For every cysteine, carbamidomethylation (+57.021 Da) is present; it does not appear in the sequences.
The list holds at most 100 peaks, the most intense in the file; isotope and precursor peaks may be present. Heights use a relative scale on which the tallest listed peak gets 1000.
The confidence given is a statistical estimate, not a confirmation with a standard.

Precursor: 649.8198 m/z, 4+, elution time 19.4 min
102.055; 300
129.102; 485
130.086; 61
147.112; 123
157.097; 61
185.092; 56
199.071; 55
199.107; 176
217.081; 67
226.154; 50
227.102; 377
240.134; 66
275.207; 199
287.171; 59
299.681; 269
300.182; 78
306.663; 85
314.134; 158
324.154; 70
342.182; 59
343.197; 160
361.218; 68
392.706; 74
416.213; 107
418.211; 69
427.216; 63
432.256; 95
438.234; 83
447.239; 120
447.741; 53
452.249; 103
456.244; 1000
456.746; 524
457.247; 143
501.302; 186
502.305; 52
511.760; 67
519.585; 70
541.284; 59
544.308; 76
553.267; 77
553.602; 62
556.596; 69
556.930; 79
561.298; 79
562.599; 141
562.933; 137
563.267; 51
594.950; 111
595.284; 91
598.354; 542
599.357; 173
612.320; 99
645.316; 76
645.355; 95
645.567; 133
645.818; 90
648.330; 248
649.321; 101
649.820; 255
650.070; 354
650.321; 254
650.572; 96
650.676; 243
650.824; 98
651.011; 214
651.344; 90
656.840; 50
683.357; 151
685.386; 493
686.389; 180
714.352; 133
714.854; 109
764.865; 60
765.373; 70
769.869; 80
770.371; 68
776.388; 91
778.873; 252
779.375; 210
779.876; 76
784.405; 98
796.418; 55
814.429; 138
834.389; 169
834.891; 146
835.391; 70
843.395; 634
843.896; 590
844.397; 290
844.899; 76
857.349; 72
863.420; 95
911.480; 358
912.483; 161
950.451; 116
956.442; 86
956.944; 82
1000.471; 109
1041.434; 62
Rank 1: ASKEKTPSPKEEDEEPESPPEKK
Estimated probability: 99%
PTMs: none
Monoisotopic mass: 2595.2552 Da
Bond coverage: 14 of 22
Protein: Nuclear ubiquitous casein and cyclin-dependent kinase substrate 1 (NUCKS1, Q9H1E3)
Residues: 197-219
Protein's organism: Homo sapiens
Peak labels: imm(E) 102.055; y1-H2O 129.102; y1-NH3 130.086; y1 147.112; int PS-CO 157.097; int PS 185.092; int ES-H2O 199.071; int TP 199.107; int ES 217.081; int PK 226.154; int EP 227.102; y2 275.207; b3 287.171; y5 2+ 299.681; y5 2+ 13C 300.182; int PES 314.134; int PPE 324.154; y6 2+ 343.197; b4 416.213; y8-H2O 2+ 447.239; y8-H2O 2+ 13C 447.741; int PPEK 452.249; y8 2+ 456.244; y8 2+ 13C 456.746; y8 2+ 13C2 457.247; y4 501.302; y4 13C 502.305; y9-H2O 2+ 511.760; b14 3+ 519.585; b5 544.308; b15 3+ 562.599; b15 3+ 13C 562.933; b15 3+ 13C2 563.267; b16 3+ 594.950; b16 3+ 13C 595.284; y5 598.354; y5 13C 599.357; precursor-H2O 4+ 645.316; b6 645.355; precursor-NH3 4+ 645.567; precursor-NH3 4+ 13C 645.818; precursor 4+ 649.820; precursor 4+ 13C 650.070; precursor 4+ 13C2 650.321; precursor 4+ 13C3 650.572; b12 2+ 656.840; y6 685.386; y6 13C 686.389; b13 2+ 714.352; b13 2+ 13C 714.854; b14-H2O 2+ 769.869; b14-H2O 2+ 13C 770.371; b14 2+ 778.873; b14 2+ 13C 779.375; b14 2+ 13C2 779.876; y7-H2O 796.418; y7 814.429; b15-H2O 2+ 834.389; b15-H2O 2+ 13C 834.891; b15-H2O 2+ 13C2 835.391; b15 2+ 843.395; b15 2+ 13C 843.896; b15 2+ 13C2 844.397; b15 2+ 13C3 844.899; y8 911.480; y8 13C 912.483; b17 2+ 956.442; b17 2+ 13C 956.944

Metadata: In terms of species, the sample is from Homo sapiens. Conditions of this sample: method: strong cation exchange fractionation; extract: strong cation exchange peptide fraction; fraction: SCX fraction 5. Proteins were digested with trypsin. The method of fragmentation was HCD.